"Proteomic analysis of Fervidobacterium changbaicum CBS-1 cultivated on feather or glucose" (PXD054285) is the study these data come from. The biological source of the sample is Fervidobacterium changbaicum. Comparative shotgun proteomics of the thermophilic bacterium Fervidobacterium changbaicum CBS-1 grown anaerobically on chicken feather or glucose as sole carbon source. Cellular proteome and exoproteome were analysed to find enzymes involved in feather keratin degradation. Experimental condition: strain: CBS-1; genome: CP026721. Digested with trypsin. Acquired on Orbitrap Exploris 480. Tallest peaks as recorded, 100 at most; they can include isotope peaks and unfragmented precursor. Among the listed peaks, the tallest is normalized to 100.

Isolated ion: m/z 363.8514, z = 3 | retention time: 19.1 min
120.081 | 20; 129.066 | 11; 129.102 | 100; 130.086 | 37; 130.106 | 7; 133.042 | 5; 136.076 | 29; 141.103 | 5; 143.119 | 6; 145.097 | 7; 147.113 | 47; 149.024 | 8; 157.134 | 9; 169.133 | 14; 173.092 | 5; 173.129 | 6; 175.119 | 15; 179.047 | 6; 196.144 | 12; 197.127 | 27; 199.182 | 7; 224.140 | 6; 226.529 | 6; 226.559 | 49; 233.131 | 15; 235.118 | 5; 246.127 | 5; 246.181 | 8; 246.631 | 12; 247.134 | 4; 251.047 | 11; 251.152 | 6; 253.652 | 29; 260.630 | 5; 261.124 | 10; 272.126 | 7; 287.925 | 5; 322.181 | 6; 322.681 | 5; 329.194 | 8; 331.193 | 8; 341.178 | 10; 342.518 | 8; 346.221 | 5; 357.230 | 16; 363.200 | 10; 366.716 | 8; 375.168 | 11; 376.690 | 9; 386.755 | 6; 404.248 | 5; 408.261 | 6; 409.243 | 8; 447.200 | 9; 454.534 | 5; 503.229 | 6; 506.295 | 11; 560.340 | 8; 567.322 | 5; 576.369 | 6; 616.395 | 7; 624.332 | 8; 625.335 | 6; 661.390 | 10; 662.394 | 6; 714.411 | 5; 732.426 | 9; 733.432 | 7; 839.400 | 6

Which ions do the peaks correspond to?
147.113 y1 +K, 246.181 y2 +V, 409.243 y3 +Y, 506.295 y4 +P, 253.652 y4(2+), 322.181 y5(2+) +H, 261.124 b2 +M(ox)I, 129.102 y1-H2O, 130.086 y1-NH3, 197.127 b2-CH4SO, 233.131 a2, 342.518 parent-CH4SO(3+), 136.076 imm. Y, 130.106 y1-H2O M+1, 322.681 y5(2+) M+1

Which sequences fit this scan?
1) M(ox)IGEHPYVK (near certain)

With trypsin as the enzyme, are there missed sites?
Zero.

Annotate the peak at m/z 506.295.
The peak at m/z 506.295 is y4: the last 4 residues (PYVK), charge 1+.

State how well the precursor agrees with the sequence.
We calculate m/z 363.8514, so the error is -0.1 ppm.

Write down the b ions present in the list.
b2.